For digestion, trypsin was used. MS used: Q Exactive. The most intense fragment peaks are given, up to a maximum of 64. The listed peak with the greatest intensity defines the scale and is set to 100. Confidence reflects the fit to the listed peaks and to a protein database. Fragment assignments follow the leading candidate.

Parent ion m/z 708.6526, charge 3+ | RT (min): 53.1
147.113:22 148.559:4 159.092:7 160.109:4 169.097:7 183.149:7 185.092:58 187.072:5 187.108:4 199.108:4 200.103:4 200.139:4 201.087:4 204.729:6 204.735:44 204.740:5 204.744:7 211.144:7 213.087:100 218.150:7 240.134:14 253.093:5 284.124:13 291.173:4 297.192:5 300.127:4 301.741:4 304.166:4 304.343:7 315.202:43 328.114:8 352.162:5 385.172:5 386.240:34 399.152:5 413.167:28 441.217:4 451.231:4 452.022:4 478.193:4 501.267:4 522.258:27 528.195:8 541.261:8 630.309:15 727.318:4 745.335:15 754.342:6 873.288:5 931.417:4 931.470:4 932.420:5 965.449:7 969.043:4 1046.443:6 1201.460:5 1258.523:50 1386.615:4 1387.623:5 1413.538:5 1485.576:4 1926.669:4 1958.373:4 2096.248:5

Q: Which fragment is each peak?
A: 147.113 (y1), 218.150 (y2), 315.202 (y3), 386.240 (y4), 501.267 (y5), 630.309 (y6), 745.335 (y7), 931.417 (y8), 1046.443 (y9), 1258.523 (y11), 1386.615 (y12), 211.144 (b2), 200.139 (y2-H2O), 297.192 (y3-H2O), 183.149 (a2), 240.134 (internal APA), 284.124 (internal PDA), 328.114 (internal DPD), 399.152 (internal DPDA), 413.167 (internal PDAE), 541.261 (internal PDAEK), 159.092 (W immonium), 932.420 (y8 13C), 1387.623 (y12 13C)

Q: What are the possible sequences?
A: IPDPDAEKPDDWDEDAPAK
Confidence in the match: 99%